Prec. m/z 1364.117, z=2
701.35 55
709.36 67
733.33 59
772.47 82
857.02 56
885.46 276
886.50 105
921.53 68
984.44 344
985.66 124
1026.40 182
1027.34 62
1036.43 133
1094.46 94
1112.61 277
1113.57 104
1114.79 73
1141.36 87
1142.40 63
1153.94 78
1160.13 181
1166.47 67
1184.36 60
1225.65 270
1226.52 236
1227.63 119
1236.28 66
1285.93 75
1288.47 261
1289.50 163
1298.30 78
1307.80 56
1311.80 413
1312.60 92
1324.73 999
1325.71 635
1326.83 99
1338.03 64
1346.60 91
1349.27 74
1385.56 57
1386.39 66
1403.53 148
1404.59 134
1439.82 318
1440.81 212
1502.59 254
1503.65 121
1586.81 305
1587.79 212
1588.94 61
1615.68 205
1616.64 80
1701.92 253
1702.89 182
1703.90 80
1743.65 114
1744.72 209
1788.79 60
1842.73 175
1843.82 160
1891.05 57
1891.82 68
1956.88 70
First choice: TGDKAPMAIVQLVDFDSTEANDSTDS (99%)
PTMs: none | Chemical formula: C113H179N29O47S | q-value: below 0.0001 | Precursor neutral mass: 2726.219 Da | Order not shown by the fragments: T1-M7, T18-E19, A20-D22, S23-D25
Annotation: 701.35 is b(7), 709.36 is y(7), 772.47 is b(8), 885.46 is b(9), 886.50 is b(9) 13C, 984.44 is b(10), 1026.40 is y(10), 1027.34 is y(10) 13C, 1112.61 is b(11), 1113.57 is b(11) 13C, 1141.36 is y(11), 1142.40 is y(11) 13C, 1160.13 is b(22)++, 1225.65 is b(12), 1226.52 is b(12) 13C, 1288.47 is y(12), 1289.50 is y(12) 13C, 1307.80 is b(13)-NH3, 1311.80 is b(25)++, 1324.73 is b(13), 1325.71 is b(13) 13C, 1385.56 is y(13)-H2O, 1403.53 is y(13), 1404.59 is y(13) 13C, 1439.82 is b(14), 1440.81 is b(14) 13C, 1502.59 is y(14), 1503.65 is y(14) 13C, 1586.81 is b(15), 1587.79 is b(15) 13C, 1615.68 is y(15), 1616.64 is y(15) 13C, 1701.92 is b(16), 1702.89 is b(16) 13C, 1743.65 is y(16), 1788.79 is b(17), 1842.73 is y(17), 1843.82 is y(17) 13C

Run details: Species listed for the study: Bathymodiolus thermophilus and Bathymodiolus azoricus. The sample: material: gill tissue. Proteins were subjected to digestion with trypsin. Fragment masses are of low resolution, good to about 0.5 m/z.